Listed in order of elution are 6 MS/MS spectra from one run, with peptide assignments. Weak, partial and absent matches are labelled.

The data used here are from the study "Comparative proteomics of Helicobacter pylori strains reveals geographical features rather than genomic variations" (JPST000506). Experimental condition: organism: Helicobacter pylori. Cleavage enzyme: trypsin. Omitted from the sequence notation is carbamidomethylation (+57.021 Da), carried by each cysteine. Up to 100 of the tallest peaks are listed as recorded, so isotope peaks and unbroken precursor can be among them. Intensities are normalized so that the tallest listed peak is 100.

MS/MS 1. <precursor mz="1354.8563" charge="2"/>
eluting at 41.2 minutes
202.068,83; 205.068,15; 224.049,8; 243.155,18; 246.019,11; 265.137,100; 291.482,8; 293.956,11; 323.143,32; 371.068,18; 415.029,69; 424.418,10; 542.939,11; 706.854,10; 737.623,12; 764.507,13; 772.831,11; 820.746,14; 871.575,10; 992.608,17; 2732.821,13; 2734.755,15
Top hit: none found
Observed mass: 2707.698 Da

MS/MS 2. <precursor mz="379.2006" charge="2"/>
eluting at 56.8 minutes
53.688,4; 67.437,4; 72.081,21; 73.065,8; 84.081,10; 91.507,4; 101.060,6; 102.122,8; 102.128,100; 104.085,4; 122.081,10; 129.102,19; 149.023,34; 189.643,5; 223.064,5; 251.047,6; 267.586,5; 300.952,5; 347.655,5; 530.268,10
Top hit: no confident match
Observed mass: 756.387 Da

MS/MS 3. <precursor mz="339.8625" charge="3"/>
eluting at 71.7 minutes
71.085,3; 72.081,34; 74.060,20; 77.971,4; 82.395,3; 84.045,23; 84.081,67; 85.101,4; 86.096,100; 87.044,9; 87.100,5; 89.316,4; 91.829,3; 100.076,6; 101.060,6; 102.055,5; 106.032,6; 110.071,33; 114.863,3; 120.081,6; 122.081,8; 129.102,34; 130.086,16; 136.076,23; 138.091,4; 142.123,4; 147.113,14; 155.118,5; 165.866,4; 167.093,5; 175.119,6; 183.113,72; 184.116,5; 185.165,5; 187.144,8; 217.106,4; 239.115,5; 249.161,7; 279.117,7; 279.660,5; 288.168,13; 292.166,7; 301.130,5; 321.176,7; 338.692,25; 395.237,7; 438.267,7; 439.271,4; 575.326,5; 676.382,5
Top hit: EVITHYKK 85%
Elemental formula: C47H76N12O13
Calculated monoisotopic mass: 1016.5655 Da
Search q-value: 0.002
From protein: Serine--tRNA ligase (serS, P56458)
Observed mass: 1016.566 Da
Interpreted peaks: y(1) = 147.113, y(1)++ = 74.060, y(3) = 438.267, y(4) = 575.326, y(4)++ = 288.168, y(5) = 676.382, y(6)++ = 395.237, y(1)-H2O = 129.102, y(1)-NH3 = 130.086, y(4)-NH3++ = 279.660, a(1) = 102.055, int. TH = 239.115, int. YK = 292.166, int. HY = 301.130, V immonium = 72.081, E-H2O immonium = 84.045, K-NH3 immonium = 84.081, L/I immonium = 86.096, H immonium = 110.071, Y immonium = 136.076, L/I immonium isotope = 87.100, y(3) isotope = 439.271

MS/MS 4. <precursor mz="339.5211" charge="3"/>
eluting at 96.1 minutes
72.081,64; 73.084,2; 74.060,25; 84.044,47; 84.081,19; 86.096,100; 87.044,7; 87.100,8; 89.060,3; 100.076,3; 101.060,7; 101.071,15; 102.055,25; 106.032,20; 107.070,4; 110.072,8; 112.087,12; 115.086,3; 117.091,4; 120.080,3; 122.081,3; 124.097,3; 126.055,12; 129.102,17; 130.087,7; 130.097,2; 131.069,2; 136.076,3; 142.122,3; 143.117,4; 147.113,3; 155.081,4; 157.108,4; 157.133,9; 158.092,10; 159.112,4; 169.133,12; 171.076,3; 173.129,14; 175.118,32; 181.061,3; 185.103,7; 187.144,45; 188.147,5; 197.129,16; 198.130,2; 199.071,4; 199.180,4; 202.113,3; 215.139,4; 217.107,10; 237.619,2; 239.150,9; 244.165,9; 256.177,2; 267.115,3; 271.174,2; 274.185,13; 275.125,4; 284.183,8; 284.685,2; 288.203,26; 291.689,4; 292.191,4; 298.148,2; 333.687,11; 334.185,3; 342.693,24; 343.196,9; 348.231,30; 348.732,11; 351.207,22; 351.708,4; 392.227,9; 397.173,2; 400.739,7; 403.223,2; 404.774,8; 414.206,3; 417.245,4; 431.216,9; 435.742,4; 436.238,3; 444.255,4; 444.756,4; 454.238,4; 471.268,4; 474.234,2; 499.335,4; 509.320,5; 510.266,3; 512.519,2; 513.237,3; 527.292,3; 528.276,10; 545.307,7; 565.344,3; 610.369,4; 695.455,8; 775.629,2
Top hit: ESVRQELR 99%
Elemental formula: C41H73N15O15
Calculated monoisotopic mass: 1015.5411 Da
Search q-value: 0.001
Observed mass: 1015.541 Da
Interpreted peaks: y(1) = 175.118, y(2) = 288.203, y(3) = 417.245, y(4) = 545.307, y(5)++ = 351.207, y(6)++ = 400.739, y(7)++ = 444.255, y(1)-H2O = 157.108, y(1)-NH3 = 158.092, y(2)-NH3 = 271.174, y(4)-H2O = 527.292, y(4)-NH3 = 528.276, y(5)-NH3++ = 342.693, y(6)-NH3++ = 392.227, y(7)-NH3++ = 435.742, b(2)-H2O = 199.071, b(4)-H2O = 454.238, a(1) = 102.055, int. RQE = 414.206, int. SVRQ = 471.268, V immonium = 72.081, E-H2O immonium = 84.044, L/I immonium = 86.096, Q immonium = 101.071, R-NH3 immonium = 112.087, V immonium isotope = 73.084, L/I immonium isotope = 87.100, y(5)-NH3++ isotope = 343.196, y(5)++ isotope = 351.708, y(7)++ isotope = 444.756

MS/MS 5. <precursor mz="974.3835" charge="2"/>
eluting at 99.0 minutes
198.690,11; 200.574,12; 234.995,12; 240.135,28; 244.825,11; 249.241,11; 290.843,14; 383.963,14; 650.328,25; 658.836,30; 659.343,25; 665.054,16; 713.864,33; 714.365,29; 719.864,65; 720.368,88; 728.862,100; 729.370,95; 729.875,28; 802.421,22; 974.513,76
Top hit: unknown
Observed mass: 1946.752 Da

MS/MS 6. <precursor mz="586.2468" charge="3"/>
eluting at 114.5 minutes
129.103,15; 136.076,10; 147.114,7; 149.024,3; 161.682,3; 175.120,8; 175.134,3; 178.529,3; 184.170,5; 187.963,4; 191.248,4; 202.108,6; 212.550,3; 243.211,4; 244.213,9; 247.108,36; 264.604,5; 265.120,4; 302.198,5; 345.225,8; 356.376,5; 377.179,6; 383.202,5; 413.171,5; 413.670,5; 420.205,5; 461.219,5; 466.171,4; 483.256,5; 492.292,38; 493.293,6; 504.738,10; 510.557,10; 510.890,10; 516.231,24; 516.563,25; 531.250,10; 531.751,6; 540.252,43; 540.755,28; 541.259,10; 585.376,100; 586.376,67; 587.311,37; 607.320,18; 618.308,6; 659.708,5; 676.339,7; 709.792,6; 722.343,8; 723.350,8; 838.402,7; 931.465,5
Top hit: no peptide assigned
Observed mass: 1755.719 Da